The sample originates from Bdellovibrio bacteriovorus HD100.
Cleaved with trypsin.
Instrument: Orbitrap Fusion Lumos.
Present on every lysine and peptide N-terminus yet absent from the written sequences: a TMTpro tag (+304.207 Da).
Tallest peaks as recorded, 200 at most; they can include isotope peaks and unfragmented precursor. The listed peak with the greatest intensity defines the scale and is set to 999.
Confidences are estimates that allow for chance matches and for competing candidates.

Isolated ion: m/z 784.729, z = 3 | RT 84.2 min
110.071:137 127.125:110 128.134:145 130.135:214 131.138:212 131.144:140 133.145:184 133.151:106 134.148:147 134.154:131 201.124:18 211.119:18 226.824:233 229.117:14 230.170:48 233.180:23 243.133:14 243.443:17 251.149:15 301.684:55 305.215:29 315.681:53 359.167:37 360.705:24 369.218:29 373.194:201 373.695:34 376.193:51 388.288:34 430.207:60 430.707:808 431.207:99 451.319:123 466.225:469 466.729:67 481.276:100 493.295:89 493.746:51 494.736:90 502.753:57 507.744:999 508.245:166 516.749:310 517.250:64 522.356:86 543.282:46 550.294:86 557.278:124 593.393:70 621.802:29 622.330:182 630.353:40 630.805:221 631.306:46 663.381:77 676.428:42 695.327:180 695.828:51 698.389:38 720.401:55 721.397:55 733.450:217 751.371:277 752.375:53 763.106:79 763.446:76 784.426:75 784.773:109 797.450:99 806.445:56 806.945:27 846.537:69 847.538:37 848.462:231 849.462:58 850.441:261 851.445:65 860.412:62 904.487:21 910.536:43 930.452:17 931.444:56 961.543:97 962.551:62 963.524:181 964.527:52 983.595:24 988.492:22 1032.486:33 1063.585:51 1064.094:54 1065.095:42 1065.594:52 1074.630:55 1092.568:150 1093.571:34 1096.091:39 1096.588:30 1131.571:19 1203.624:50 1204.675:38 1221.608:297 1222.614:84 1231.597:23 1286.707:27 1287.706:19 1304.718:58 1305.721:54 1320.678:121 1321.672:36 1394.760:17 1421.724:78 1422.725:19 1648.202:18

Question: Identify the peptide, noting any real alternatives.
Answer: TSHDDATVEELVEFVNSR
Assignment confidence: high

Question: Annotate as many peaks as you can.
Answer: 110.071 immonium H; 127.125 reporter ion; 128.134 reporter ion; 130.135 reporter ion; 131.138 reporter ion; 131.144 reporter ion; 133.145 reporter ion; 133.151 reporter ion; 134.148 reporter ion; 134.154 reporter ion; 201.124 int(TV); 229.117 int(VE); 243.133 int(EL); 305.215 intact tag; 315.681 b3^2; 359.167 y3-NH3; 373.194 b4^2; 373.695 b4^2+i; 376.193 y3; 430.707 b5^2; 431.207 b5^2+i; 466.225 b6^2; 466.729 b6^2+i; 493.295 b2; 507.744 b7-H2O^2; 508.245 b7-H2O^2+i; 516.749 b7^2; 517.250 b7^2+i; 557.278 b8-H2O^2; 621.802 b9-H2O^2; 622.330 y5; 630.353 b3; 630.805 b9^2; 631.306 b9^2+i; 695.327 b10^2; 695.828 b10^2+i; 751.371 y6; 752.375 y6+i; 850.441 y7; 851.445 y7+i; 860.412 b5; 931.444 b6; 963.524 y8; 964.527 y8+i; 1032.486 b7; 1092.568 y9; 1093.571 y9+i; 1221.608 y10; 1222.614 y10+i; 1320.678 y11; 1321.672 y11+i; 1421.724 y12; 1422.725 y12+i
Apparently also in the isolation window: MNIGQILETHLGM(+15.99)AAK, charge 3, m/z 784.44; its peaks: 451.319 y1; 522.356 y2; 550.294 b2; 593.393 y3; 663.381 b3; 720.401 b4; 797.450 y5; 848.462 b5; 910.536 y6; 961.543 b6; 1074.630 b7; 1304.718 b9